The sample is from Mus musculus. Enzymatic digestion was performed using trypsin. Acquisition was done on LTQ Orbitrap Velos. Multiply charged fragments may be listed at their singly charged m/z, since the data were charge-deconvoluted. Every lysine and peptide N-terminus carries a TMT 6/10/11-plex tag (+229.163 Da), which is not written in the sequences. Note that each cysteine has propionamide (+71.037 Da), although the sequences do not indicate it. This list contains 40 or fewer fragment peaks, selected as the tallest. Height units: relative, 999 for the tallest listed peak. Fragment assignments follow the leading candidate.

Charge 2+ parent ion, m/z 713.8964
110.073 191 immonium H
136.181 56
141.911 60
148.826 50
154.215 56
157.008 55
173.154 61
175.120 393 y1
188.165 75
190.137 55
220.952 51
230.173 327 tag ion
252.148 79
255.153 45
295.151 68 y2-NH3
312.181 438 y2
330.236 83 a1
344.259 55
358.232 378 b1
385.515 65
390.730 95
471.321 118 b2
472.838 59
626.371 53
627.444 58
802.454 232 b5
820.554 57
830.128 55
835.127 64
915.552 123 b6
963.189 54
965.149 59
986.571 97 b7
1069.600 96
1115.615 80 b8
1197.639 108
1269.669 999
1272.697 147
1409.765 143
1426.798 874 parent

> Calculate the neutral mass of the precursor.
Result 1425.778 Da; calc: (m/z − 1.00728) × 2.

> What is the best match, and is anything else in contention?
QITTELAEHR (99%)

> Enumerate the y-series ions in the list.
y1 and y2.